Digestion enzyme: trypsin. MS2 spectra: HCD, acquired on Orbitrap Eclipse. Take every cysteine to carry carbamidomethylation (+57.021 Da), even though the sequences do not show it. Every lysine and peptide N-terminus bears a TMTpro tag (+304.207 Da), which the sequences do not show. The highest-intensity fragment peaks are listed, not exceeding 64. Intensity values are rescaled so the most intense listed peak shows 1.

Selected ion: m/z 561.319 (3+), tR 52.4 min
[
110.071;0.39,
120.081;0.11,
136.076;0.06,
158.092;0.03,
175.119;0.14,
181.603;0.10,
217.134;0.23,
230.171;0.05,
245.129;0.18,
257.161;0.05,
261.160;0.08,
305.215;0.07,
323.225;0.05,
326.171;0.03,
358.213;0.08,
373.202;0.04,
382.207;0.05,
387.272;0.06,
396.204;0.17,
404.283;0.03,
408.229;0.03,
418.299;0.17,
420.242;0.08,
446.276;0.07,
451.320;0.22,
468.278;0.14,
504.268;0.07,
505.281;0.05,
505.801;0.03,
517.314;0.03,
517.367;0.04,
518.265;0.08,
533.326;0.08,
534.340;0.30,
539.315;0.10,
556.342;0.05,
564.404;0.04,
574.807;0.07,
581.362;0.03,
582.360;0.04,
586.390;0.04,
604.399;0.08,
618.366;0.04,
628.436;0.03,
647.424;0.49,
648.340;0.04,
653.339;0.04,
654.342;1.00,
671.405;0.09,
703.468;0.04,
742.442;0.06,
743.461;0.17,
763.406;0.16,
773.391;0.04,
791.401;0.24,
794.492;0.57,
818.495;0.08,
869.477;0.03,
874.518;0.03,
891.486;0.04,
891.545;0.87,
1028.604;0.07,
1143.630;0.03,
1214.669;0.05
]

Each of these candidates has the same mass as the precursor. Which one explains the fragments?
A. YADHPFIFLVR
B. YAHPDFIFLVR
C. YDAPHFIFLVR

A - YADHPFIFLVR.

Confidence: 0.99
What each peak is: Imm-H = 110.071 | Imm-F = 120.081 | Imm-Y = 136.076 | y1-NH3 = 158.092 | y1 = 175.119 | int(PF-CO) = 217.134 | int(PF) = 245.129 | y2-NH3 = 257.161 | int(FI) = 261.160 | whole tag = 305.215 | int(PFI) = 358.213 | y3 = 387.272 | b4^2 = 396.204 | int(FIF) = 408.229 | y7^2 = 446.276 | b1 = 468.278 | int(PFIF) = 505.281 | y4-NH3 = 517.314 | b6^2 = 518.265 | y4 = 534.340 | b2 = 539.315 | b7^2 = 574.807 | int(PFIFL) = 618.366 | y5 = 647.424 | b8^2 = 648.340 | b3 = 654.342 | a4 = 763.406 | b4-H2O = 773.391 | b4 = 791.401 | y6 = 794.492 | y7-NH3 = 874.518 | y7 = 891.545 | y8 = 1028.604 | y9 = 1143.630 | y10 = 1214.669